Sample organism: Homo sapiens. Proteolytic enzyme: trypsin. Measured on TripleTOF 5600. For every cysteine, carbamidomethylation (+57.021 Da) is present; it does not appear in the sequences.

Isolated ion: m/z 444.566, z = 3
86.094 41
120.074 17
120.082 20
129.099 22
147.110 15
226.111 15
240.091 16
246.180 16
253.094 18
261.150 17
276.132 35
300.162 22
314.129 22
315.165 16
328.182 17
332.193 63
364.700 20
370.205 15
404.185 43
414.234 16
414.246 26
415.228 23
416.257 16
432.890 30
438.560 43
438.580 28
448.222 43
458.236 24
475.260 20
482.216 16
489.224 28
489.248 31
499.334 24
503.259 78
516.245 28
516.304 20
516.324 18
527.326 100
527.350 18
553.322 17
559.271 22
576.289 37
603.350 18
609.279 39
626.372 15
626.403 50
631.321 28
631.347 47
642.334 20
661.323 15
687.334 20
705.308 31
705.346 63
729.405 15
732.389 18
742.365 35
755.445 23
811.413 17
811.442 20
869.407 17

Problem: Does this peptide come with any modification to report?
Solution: No modifications to list.

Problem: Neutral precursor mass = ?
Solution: Computed: 1330.676 Da. Method: (m/z − 1.00728) × 3.

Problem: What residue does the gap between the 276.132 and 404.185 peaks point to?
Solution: Spacing 128.053 -> glutamine (Q), residue mass 128.059.

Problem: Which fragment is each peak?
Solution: 147.110 y(1), 332.193 y(3), 516.304 y(5), 631.347 y(6), 732.389 y(7), 415.228 y(8)++, 276.132 b(2), 404.185 b(3), 503.259 b(4), 315.165 y(3)-NH3, 811.442 y(8)-H2O, 869.407 b(8)-H2O, 438.560 p-H2O+++, 370.205 internal-ALAN, 86.094 L/I immonium, 120.082 F immonium

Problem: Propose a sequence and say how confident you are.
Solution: FQQVPTDALANK 99%

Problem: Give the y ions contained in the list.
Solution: y1, y3, y5, y6, y7 and y8.